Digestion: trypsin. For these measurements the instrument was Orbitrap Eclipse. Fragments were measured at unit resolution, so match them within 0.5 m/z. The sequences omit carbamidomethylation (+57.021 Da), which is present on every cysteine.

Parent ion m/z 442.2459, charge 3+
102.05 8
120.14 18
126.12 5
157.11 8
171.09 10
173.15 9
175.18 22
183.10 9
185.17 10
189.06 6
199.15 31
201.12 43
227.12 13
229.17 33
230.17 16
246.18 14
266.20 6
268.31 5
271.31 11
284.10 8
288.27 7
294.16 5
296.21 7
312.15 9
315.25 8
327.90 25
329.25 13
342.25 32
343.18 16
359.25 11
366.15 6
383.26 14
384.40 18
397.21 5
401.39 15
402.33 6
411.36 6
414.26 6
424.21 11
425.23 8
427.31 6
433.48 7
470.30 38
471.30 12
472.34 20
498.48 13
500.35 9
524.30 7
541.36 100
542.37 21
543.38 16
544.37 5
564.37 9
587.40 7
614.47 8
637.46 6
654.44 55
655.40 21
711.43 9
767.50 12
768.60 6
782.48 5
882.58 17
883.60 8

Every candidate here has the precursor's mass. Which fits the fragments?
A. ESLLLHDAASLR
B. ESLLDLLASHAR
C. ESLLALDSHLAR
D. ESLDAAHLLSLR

ESLLDLLASHAR, choice B.

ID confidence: very strong
Fragment annotation: {"y1": 175.18, "y2": 246.18, "y3": 383.26, "y4": 470.30, "y5": 541.36, "y5²⁺": 271.31, "y6": 654.44, "y6²⁺": 327.90, "y7": 767.50, "y7²⁺": 384.40, "y8": 882.58, "y9²⁺": 498.48, "y2-NH3": 229.17, "y3-NH3": 366.15, "y5-NH3": 524.30, "b2-H2O": 199.15, "b3-H2O": 312.15, "a1": 102.05, "a2": 189.06, "y4 isotope": 471.30, "y5 isotope": 542.37, "y6 isotope": 655.40, "y7 isotope": 768.60, "y8 isotope": 883.60}